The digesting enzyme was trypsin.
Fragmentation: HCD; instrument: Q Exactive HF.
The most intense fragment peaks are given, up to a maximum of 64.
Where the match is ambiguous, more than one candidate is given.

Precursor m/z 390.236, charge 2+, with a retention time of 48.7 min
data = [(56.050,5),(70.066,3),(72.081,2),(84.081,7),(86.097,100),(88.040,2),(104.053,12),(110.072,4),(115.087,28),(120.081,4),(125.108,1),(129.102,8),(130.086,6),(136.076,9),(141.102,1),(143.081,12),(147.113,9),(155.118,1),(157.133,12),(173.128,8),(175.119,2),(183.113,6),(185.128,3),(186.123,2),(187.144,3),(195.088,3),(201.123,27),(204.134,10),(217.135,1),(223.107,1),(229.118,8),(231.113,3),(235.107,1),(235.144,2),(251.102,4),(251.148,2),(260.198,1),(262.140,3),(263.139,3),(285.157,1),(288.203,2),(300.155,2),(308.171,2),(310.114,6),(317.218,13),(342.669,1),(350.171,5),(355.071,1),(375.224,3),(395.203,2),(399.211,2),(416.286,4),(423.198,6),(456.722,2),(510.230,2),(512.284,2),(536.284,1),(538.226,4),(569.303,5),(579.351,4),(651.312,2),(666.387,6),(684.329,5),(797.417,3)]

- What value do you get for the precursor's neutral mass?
  778.457 Da, found by subtracting 1.00728 from the m/z and multiplying the difference by 2.

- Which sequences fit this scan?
  1) LSYVLGK: confident, 99%

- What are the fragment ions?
  72.081 -> immonium V, 84.081 -> immonium K-NH3, 86.097 -> immonium L/I, 129.102 -> y1-H2O, 130.086 -> y1-NH3, 136.076 -> immonium Y, 147.113 -> y1, 173.128 -> a2, 183.113 -> b2-H2O, 186.123 -> y2-H2O, 201.123 -> b2, 204.134 -> y2, 223.107 -> internal SY-CO, 235.144 -> internal YV-CO, 251.102 -> internal SY, 263.139 -> internal YV, 317.218 -> y3, 350.171 -> internal SYV, 416.286 -> y4, 579.351 -> y5, 666.387 -> y6
Probable co-eluting peptide: AALDLDGHLDK [z=3] - 143.081 -> b2, 262.140 -> y2, 375.224 -> y3, 512.284 -> y4, 569.303 -> y5, 684.329 -> y6, 797.417 -> y7